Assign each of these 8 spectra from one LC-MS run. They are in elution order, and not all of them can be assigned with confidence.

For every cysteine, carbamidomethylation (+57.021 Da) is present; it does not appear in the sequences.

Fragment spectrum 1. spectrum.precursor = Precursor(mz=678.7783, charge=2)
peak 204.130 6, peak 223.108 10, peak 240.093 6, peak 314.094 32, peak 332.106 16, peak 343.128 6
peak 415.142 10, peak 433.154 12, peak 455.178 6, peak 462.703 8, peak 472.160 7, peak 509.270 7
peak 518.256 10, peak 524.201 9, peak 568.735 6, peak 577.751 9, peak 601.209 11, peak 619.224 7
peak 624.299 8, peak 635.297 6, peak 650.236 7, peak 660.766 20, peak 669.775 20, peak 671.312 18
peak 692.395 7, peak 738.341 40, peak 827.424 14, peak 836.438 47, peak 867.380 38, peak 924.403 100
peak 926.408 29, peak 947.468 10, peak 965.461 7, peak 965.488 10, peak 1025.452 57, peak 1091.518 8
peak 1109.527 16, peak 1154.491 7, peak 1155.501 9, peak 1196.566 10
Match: DSETGENDSFAGK, very strong, 99%
Calculated mass: 1355.5477 Da; Mass error: -4.2 ppm; Bond coverage: 8 of 12; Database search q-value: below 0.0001; From protein: WD repeat-containing protein 1 (WDR1, O75083)
Peak annotations:
peak 204.130 6 <y2>, peak 223.108 10 <none>, peak 240.093 6 <none>, peak 314.094 32 <b3-H2O>, peak 332.106 16 <b3>, peak 343.128 6 <none>
peak 415.142 10 <b4-H2O>, peak 433.154 12 <b4>, peak 455.178 6 <none>, peak 462.703 8 <y9²⁺>, peak 472.160 7 <b5-H2O>, peak 509.270 7 <y5>
peak 518.256 10 <none>, peak 524.201 9 <none>, peak 568.735 6 <y11-H2O²⁺>, peak 577.751 9 <y11²⁺>, peak 601.209 11 <b6-H2O>, peak 619.224 7 <b6>
peak 624.299 8 <y6>, peak 635.297 6 <none>, peak 650.236 7 <none>, peak 660.766 20 <none>, peak 669.775 20 <precursor-H2O²⁺>, peak 671.312 18 <none>
peak 692.395 7 <none>, peak 738.341 40 <y7>, peak 827.424 14 <none>, peak 836.438 47 <none>, peak 867.380 38 <y8>, peak 924.403 100 <y9>
peak 926.408 29 <none>, peak 947.468 10 <none>, peak 965.461 7 <none>, peak 965.488 10 <none>, peak 1025.452 57 <y10>, peak 1091.518 8 <none>
peak 1109.527 16 <none>, peak 1154.491 7 <y11>, peak 1155.501 9 <y11 isotope>, peak 1196.566 10 <none>

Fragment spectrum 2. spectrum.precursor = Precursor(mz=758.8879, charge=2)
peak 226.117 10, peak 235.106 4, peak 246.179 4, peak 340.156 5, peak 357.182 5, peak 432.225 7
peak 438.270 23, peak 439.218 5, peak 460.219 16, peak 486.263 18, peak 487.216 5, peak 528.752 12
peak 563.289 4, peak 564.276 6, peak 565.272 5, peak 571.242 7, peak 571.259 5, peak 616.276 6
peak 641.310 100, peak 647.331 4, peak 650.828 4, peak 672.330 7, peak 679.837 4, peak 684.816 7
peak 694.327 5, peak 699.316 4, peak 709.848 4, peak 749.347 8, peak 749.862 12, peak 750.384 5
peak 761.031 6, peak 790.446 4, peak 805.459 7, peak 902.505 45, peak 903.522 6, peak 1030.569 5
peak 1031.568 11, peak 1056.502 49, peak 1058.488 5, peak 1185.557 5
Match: AAGSAEQPAGPAAPPPK, strong, 90%
Calculated mass: 1515.7682 Da; Mass error: -4.6 ppm; Bond coverage: 4 of 16; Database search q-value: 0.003; From protein: Formin-like protein 1 (FMNL1, O95466)
Peak annotations:
peak 226.117 10 <internal-PAG>, peak 235.106 4 <none>, peak 246.179 4 <none>, peak 340.156 5 <none>, peak 357.182 5 <none>, peak 432.225 7 <none>
peak 438.270 23 <y4>, peak 439.218 5 <none>, peak 460.219 16 <none>, peak 486.263 18 <none>, peak 487.216 5 <b6>, peak 528.752 12 <none>
peak 563.289 4 <none>, peak 564.276 6 <none>, peak 565.272 5 <none>, peak 571.242 7 <none>, peak 571.259 5 <none>, peak 616.276 6 <none>
peak 641.310 100 <none>, peak 647.331 4 <none>, peak 650.828 4 <y14-NH3²⁺>, peak 672.330 7 <none>, peak 679.837 4 <none>, peak 684.816 7 <none>
peak 694.327 5 <b8-H2O>, peak 699.316 4 <none>, peak 709.848 4 <none>, peak 749.347 8 <none>, peak 749.862 12 <none>, peak 750.384 5 <precursor-NH3²⁺>
peak 761.031 6 <none>, peak 790.446 4 <none>, peak 805.459 7 <y9>, peak 902.505 45 <y10>, peak 903.522 6 <none>, peak 1030.569 5 <y11>
peak 1031.568 11 <none>, peak 1056.502 49 <none>, peak 1058.488 5 <none>, peak 1185.557 5 <none>

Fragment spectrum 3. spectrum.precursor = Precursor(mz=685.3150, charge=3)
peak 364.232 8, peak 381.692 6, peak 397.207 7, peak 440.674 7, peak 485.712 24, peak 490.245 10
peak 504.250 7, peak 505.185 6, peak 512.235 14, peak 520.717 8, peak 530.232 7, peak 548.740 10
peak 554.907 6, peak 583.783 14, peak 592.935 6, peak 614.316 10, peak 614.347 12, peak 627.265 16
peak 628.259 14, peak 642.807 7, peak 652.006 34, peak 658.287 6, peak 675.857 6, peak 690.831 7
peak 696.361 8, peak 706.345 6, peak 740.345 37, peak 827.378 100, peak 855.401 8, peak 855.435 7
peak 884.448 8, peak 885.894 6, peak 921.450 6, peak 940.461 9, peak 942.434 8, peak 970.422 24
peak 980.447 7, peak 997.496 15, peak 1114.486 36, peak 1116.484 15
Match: IIHGSESMDSGISLDN(deam)SYK, very strong, 98%
Calculated mass: 2052.9310 Da; Mass error: -3.8 ppm; Bond coverage: 10 of 18; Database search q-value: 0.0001; From protein: Caspase-3 (CASP3, P42574)
Peak annotations:
peak 364.232 8 <b3>, peak 381.692 6 <none>, peak 397.207 7 <y3>, peak 440.674 7 <none>, peak 485.712 24 <b9²⁺>, peak 490.245 10 <y9-H2O²⁺>
peak 504.250 7 <none>, peak 505.185 6 <none>, peak 512.235 14 <y4>, peak 520.717 8 <none>, peak 530.232 7 <none>, peak 548.740 10 <b11-H2O²⁺>
peak 554.907 6 <none>, peak 583.783 14 <none>, peak 592.935 6 <none>, peak 614.316 10 <none>, peak 614.347 12 <none>, peak 627.265 16 <y5>
peak 628.259 14 <none>, peak 642.807 7 <none>, peak 652.006 34 <none>, peak 658.287 6 <none>, peak 675.857 6 <none>, peak 690.831 7 <none>
peak 696.361 8 <none>, peak 706.345 6 <b7-H2O>, peak 740.345 37 <y6>, peak 827.378 100 <y7>, peak 855.401 8 <b8>, peak 855.435 7 <none>
peak 884.448 8 <none>, peak 885.894 6 <none>, peak 921.450 6 <none>, peak 940.461 9 <y8>, peak 942.434 8 <a9>, peak 970.422 24 <b9>
peak 980.447 7 <y9-NH3>, peak 997.496 15 <y9>, peak 1114.486 36 <b11>, peak 1116.484 15 <none>

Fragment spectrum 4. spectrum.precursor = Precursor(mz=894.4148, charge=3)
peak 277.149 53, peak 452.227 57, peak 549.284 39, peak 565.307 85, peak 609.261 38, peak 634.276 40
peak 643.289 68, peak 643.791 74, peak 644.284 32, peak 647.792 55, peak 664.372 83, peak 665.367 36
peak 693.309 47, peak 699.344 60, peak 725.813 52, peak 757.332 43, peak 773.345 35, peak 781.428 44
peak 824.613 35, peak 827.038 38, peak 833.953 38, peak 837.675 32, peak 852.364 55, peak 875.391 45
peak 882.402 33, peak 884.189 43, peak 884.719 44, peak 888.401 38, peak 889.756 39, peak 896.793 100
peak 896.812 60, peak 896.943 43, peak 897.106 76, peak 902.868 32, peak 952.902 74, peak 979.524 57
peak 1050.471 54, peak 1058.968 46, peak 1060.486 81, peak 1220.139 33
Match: ERPTPSLNNN(deam)CTTSEDSLVLYNR, weak, 40%; ERPTPSLNN(deam)NCTTSEDSLVLYNR, very weak, 25%; ERPTPSLN(deam)NNCTTSEDSLVLYNR, very weak, 15%
Positional isomers that this scan does not fully resolve.
From protein: Bifunctional glutamate/proline--tRNA ligase (EPRS1, P07814)
Peak annotations for the first candidate:
peak 277.149 53 <none>, peak 452.227 57 <y3>, peak 549.284 39 <none>, peak 565.307 85 <y4>, peak 609.261 38 <none>, peak 634.276 40 <b11-NH3²⁺>
peak 643.289 68 <none>, peak 643.791 74 <none>, peak 644.284 32 <none>, peak 647.792 55 <none>, peak 664.372 83 <y5>, peak 665.367 36 <none>
peak 693.309 47 <b12²⁺>, peak 699.344 60 <y12²⁺>, peak 725.813 52 <none>, peak 757.332 43 <none>, peak 773.345 35 <none>, peak 781.428 44 <b7>
peak 824.613 35 <none>, peak 827.038 38 <none>, peak 833.953 38 <none>, peak 837.675 32 <none>, peak 852.364 55 <none>, peak 875.391 45 <none>
peak 882.402 33 <none>, peak 884.189 43 <none>, peak 884.719 44 <none>, peak 888.401 38 <precursor-H2O³⁺>, peak 889.756 39 <none>, peak 896.793 100 <none>
peak 896.812 60 <none>, peak 896.943 43 <none>, peak 897.106 76 <none>, peak 902.868 32 <none>, peak 952.902 74 <b17²⁺>, peak 979.524 57 <y8>
peak 1050.471 54 <b19-NH3²⁺>, peak 1058.968 46 <b19²⁺>, peak 1060.486 81 <none>, peak 1220.139 33 <none>

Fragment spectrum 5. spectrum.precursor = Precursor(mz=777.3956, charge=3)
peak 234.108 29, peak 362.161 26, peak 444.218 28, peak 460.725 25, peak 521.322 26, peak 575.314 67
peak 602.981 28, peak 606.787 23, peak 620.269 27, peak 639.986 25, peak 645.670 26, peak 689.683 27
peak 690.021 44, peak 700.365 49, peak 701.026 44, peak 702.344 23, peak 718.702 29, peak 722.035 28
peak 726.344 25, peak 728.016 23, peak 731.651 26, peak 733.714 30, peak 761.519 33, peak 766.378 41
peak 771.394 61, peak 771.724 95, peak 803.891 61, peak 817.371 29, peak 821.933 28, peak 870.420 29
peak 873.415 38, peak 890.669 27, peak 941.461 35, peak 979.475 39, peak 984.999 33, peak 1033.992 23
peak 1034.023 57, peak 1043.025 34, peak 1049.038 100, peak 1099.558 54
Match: VFQSLPHENKPLTLSNYQTN, weak, 55%
Peak annotations:
peak 234.108 29 <y2>, peak 362.161 26 <y3>, peak 444.218 28 <b4-H2O>, peak 460.725 25 <b8-H2O²⁺>, peak 521.322 26 <none>, peak 575.314 67 <b5>
peak 602.981 28 <none>, peak 606.787 23 <none>, peak 620.269 27 <none>, peak 639.986 25 <none>, peak 645.670 26 <none>, peak 689.683 27 <none>
peak 690.021 44 <none>, peak 700.365 49 <none>, peak 701.026 44 <none>, peak 702.344 23 <none>, peak 718.702 29 <none>, peak 722.035 28 <none>
peak 726.344 25 <none>, peak 728.016 23 <none>, peak 731.651 26 <none>, peak 733.714 30 <none>, peak 761.519 33 <none>, peak 766.378 41 <none>
peak 771.394 61 <precursor-H2O³⁺>, peak 771.724 95 <precursor-NH3³⁺>, peak 803.891 61 <none>, peak 817.371 29 <none>, peak 821.933 28 <none>, peak 870.420 29 <none>
peak 873.415 38 <none>, peak 890.669 27 <none>, peak 941.461 35 <none>, peak 979.475 39 <none>, peak 984.999 33 <b17²⁺>, peak 1033.992 23 <none>
peak 1034.023 57 <y18-NH3²⁺>, peak 1043.025 34 <none>, peak 1049.038 100 <b18²⁺>, peak 1099.558 54 <b19²⁺>

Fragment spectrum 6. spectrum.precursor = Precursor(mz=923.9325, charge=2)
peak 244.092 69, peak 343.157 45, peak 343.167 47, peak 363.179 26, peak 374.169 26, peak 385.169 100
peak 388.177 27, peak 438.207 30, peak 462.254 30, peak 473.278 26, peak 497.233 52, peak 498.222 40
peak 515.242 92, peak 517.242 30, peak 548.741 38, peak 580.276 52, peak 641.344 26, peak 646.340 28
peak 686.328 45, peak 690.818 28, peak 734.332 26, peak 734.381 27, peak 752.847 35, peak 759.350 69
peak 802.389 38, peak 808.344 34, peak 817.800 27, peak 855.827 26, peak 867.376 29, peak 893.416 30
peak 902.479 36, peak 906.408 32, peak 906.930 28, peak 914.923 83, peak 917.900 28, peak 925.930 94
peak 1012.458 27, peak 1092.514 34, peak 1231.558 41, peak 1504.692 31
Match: ENVATTDTLESTTVGTSV and a sodium ion in place of a proton (+21.982 Da), position not fixed by the fragments, weak, 40%
Peak annotations:
peak 244.092 69 <b2>, peak 343.157 45 <b3>, peak 343.167 47 <none>, peak 363.179 26 <none>, peak 374.169 26 <none>, peak 385.169 100 <none>
peak 388.177 27 <none>, peak 438.207 30 <none>, peak 462.254 30 <y5>, peak 473.278 26 <none>, peak 497.233 52 <b5-H2O>, peak 498.222 40 <b5-NH3>
peak 515.242 92 <b5>, peak 517.242 30 <none>, peak 548.741 38 <none>, peak 580.276 52 <none>, peak 641.344 26 <none>, peak 646.340 28 <y7-H2O>
peak 686.328 45 <none>, peak 690.818 28 <none>, peak 734.332 26 <none>, peak 734.381 27 <none>, peak 752.847 35 <none>, peak 759.350 69 <none>
peak 802.389 38 <none>, peak 808.344 34 <none>, peak 817.800 27 <none>, peak 855.827 26 <none>, peak 867.376 29 <none>, peak 893.416 30 <none>
peak 902.479 36 <none>, peak 906.408 32 <none>, peak 906.930 28 <none>, peak 914.923 83 <precursor-H2O²⁺>, peak 917.900 28 <none>, peak 925.930 94 <none>
peak 1012.458 27 <none>, peak 1092.514 34 <none>, peak 1231.558 41 <y12>, peak 1504.692 31 <y15>

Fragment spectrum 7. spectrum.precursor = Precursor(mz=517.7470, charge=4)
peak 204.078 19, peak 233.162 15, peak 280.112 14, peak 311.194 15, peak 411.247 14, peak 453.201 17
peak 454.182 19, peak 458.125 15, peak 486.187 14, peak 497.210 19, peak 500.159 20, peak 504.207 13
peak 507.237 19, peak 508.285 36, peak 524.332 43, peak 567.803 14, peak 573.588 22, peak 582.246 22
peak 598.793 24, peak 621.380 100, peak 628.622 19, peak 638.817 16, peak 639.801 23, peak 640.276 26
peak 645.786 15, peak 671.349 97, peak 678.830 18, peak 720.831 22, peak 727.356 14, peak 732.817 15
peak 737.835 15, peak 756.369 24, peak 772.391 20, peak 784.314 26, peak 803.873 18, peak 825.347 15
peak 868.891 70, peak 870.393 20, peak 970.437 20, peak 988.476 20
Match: ALFMDITHDNECPIVHR, strong, 85%
Calculated mass: 2066.9666 Da; Mass error: -3.7 ppm; Bond coverage: 5 of 16; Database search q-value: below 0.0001; From protein: Glycogen debranching enzyme (AGL, P35573)
Peak annotations:
peak 204.078 19 <none>, peak 233.162 15 <none>, peak 280.112 14 <none>, peak 311.194 15 <y5²⁺>, peak 411.247 14 <y3>, peak 453.201 17 <none>
peak 454.182 19 <none>, peak 458.125 15 <none>, peak 486.187 14 <none>, peak 497.210 19 <none>, peak 500.159 20 <none>, peak 504.207 13 <none>
peak 507.237 19 <none>, peak 508.285 36 <none>, peak 524.332 43 <y4>, peak 567.803 14 <none>, peak 573.588 22 <none>, peak 582.246 22 <none>
peak 598.793 24 <none>, peak 621.380 100 <y5>, peak 628.622 19 <y15³⁺>, peak 638.817 16 <none>, peak 639.801 23 <none>, peak 640.276 26 <none>
peak 645.786 15 <none>, peak 671.349 97 <none>, peak 678.830 18 <none>, peak 720.831 22 <none>, peak 727.356 14 <none>, peak 732.817 15 <none>
peak 737.835 15 <none>, peak 756.369 24 <none>, peak 772.391 20 <none>, peak 784.314 26 <none>, peak 803.873 18 <none>, peak 825.347 15 <none>
peak 868.891 70 <y14²⁺>, peak 870.393 20 <b15-NH3²⁺>, peak 970.437 20 <none>, peak 988.476 20 <none>

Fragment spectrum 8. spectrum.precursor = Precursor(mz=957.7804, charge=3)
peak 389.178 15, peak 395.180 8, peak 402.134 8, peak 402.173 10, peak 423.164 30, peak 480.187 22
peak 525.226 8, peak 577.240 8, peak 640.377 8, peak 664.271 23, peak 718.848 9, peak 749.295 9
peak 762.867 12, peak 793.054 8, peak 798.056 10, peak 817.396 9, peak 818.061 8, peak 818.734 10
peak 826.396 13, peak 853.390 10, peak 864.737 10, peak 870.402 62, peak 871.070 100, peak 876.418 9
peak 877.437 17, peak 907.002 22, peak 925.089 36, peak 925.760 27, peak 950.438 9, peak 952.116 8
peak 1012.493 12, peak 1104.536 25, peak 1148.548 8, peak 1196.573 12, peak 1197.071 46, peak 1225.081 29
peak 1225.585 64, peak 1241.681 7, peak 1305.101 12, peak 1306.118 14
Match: VYCGPSPSCLVQSSSLSNAHIDYTTK, strong, 90%
Calculated mass: 2870.3215 Da; Mass error: -0.7 ppm; Bond coverage: 9 of 25; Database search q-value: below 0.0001; From protein: Host cell factor 1 (HCFC1, P51610)
Peak annotations:
peak 389.178 15 <none>, peak 395.180 8 <a3>, peak 402.134 8 <none>, peak 402.173 10 <none>, peak 423.164 30 <b3>, peak 480.187 22 <b4>
peak 525.226 8 <none>, peak 577.240 8 <b5>, peak 640.377 8 <none>, peak 664.271 23 <b6>, peak 718.848 9 <y13²⁺>, peak 749.295 9 <none>
peak 762.867 12 <none>, peak 793.054 8 <none>, peak 798.056 10 <none>, peak 817.396 9 <y15-H2O²⁺>, peak 818.061 8 <none>, peak 818.734 10 <none>
peak 826.396 13 <y15²⁺>, peak 853.390 10 <none>, peak 864.737 10 <none>, peak 870.402 62 <y24³⁺>, peak 871.070 100 <none>, peak 876.418 9 <none>
peak 877.437 17 <y7>, peak 907.002 22 <none>, peak 925.089 36 <none>, peak 925.760 27 <none>, peak 950.438 9 <none>, peak 952.116 8 <precursor-NH3³⁺>
peak 1012.493 12 <y18²⁺>, peak 1104.536 25 <y20²⁺>, peak 1148.548 8 <none>, peak 1196.573 12 <y22²⁺>, peak 1197.071 46 <none>, peak 1225.081 29 <y23²⁺>
peak 1225.585 64 <y23²⁺ isotope>, peak 1241.681 7 <none>, peak 1305.101 12 <y24²⁺>, peak 1306.118 14 <none>

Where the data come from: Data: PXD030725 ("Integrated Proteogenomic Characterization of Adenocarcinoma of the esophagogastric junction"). Origin (species): Homo sapiens. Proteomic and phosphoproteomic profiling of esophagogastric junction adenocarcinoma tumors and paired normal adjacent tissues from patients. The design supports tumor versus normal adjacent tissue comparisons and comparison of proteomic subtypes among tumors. Digestion of the proteins employed trypsin. Analysis was carried out on autoflex.